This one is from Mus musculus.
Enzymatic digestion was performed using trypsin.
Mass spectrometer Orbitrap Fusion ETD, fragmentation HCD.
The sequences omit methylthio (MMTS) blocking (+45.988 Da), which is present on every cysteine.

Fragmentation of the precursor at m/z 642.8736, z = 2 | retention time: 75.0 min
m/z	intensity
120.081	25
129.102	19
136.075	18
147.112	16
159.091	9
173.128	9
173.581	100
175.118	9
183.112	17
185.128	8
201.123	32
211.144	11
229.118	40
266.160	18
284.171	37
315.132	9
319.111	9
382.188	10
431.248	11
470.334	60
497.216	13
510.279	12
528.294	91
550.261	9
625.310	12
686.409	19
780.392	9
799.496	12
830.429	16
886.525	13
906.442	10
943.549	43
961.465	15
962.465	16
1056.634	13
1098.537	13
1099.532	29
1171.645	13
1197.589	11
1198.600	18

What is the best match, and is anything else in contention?
IDLGSITDPLIK
ID confidence: secure, 99%

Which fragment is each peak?
y1-18 = 129.102; y1 = 147.112; a2 = 201.123; b2 = 229.118; y4 = 470.334; y6 = 686.409; y7 = 799.496; y8 = 886.525; y9 = 943.549; y10 = 1056.634; y11 = 1171.645